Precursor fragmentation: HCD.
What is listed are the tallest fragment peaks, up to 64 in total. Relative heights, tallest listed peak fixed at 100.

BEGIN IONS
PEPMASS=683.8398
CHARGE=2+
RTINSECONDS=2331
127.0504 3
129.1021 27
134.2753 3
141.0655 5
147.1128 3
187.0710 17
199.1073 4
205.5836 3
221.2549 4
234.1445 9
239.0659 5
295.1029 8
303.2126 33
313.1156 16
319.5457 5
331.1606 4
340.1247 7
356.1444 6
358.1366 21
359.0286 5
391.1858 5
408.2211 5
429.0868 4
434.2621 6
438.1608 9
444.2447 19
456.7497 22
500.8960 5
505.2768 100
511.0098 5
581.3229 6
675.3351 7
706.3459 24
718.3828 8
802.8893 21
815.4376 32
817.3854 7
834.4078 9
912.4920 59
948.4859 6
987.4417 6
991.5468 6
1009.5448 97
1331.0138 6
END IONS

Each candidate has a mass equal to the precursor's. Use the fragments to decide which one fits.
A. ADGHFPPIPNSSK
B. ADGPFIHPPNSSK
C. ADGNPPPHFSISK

C

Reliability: secure
Annotation: 129.1021 y1-H2O; 147.1128 y1; 187.0710 b2; 234.1445 y2; 340.1247 b4-H2O; 358.1366 b4; 408.2211 y7++; 434.2621 y4; 438.1608 b5-NH3; 456.7497 y8++; 505.2768 y9++; 581.3229 y5; 718.3828 y6; 815.4376 y7; 912.4920 y8; 1009.5448 y9